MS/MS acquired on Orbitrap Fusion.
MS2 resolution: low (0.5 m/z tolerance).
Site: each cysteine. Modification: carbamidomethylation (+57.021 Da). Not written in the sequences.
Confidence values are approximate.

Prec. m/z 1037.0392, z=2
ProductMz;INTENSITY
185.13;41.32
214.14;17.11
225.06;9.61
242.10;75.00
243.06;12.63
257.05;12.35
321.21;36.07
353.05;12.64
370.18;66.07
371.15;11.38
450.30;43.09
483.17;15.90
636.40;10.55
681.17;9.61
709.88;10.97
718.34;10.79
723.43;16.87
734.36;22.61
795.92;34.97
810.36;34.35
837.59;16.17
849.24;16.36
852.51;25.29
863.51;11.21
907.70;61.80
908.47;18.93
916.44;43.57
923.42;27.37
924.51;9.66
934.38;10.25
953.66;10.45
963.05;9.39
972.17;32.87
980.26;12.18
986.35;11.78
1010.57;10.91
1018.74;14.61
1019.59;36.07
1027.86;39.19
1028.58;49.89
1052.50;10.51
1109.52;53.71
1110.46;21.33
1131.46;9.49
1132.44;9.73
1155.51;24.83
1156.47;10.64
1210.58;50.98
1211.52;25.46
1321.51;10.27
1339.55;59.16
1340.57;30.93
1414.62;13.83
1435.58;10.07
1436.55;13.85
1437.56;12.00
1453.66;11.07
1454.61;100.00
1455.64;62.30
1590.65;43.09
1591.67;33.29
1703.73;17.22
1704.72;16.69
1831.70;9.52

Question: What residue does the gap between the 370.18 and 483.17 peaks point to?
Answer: The gap is 112.99, which matches leucine or isoleucine (L/I), residue mass 113.08.

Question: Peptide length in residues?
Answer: Number of residues: 18.

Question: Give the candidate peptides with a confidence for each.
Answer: {"LQQLK[+8.0142]DETGELSSADEK[+8.0142]R[+10.0083]": "99%"}

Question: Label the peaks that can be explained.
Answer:
- y1+, 185.13
- a2+, 214.14
- b2-NH3+, 225.06
- b2+, 242.10
- y2+, 321.21
- b3-NH3+, 353.05
- b3+, 370.18
- b3+ isotope, 371.15
- y3+, 450.30
- b4+, 483.17
- y5+, 636.40
- y6+, 723.43
- b6+, 734.36
- y14++, 795.92
- y7+, 810.36
- y15++, 852.51
- b7+, 863.51
- y16++, 916.44
- y8+, 923.42
- y8+ isotope, 924.51
- precursor-H2O++, 1027.86
- y9+, 1052.50
- y10+, 1109.52
- y10+ isotope, 1110.46
- b10-H2O+, 1132.44
- y11+, 1210.58
- y11+ isotope, 1211.52
- y12-H2O+, 1321.51
- y12+, 1339.55
- y12+ isotope, 1340.57
- y13-H2O+, 1436.55
- y13-H2O+ isotope, 1437.56
- y13+, 1454.61
- y13+ isotope, 1455.64
- y14+, 1590.65
- y14+ isotope, 1591.67
- y15+, 1703.73
- y15+ isotope, 1704.72

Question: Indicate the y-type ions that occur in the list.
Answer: y1, y2, y3, y5, y6, y7, y8, y9, y10, y11, y12, y13, y14, y15 and y16.

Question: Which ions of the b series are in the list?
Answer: b2, b3, b4, b6 and b7.